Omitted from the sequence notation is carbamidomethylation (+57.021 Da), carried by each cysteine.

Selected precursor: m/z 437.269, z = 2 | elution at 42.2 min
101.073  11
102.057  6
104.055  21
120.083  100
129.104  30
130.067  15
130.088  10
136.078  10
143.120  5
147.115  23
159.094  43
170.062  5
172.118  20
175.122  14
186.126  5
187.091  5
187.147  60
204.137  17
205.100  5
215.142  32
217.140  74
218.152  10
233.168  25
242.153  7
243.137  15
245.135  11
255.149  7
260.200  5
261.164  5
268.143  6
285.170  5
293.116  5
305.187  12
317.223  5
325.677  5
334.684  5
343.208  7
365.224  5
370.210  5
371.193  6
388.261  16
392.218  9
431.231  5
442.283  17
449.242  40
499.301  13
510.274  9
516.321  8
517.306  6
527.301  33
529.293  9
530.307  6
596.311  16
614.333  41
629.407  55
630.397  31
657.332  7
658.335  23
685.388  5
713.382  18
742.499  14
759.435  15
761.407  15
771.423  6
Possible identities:
* MILQAGIK (0.99)
PTMs: none
Molecular formula: C39H72N10O10S
Share of listed intensity explained: 27%
Bond coverage: 7 of 7
Order taken from the database: none
Fragment matches:
147.115  y1
260.200  y2
317.223  y3
388.261  y4
516.321  y5
629.407  y6
742.499  y7
245.135  b2
129.104  y1-18
130.088  y1-17
217.140  a2
242.153  int AGI
101.073  imm. Q
104.055  imm. M

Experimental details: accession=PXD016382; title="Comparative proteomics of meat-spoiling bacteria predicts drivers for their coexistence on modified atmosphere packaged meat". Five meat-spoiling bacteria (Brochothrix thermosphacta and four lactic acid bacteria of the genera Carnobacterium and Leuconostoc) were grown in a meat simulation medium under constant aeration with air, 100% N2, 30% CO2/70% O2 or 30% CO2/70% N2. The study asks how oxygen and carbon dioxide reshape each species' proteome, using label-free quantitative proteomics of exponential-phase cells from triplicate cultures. Conditions of this sample: material: bacterial cells; medium: meat simulation medium; time: exponential growth phase. The proteins underwent trypsin digestion. Data were collected with HCD fragmentation on Q Exactive HF-X.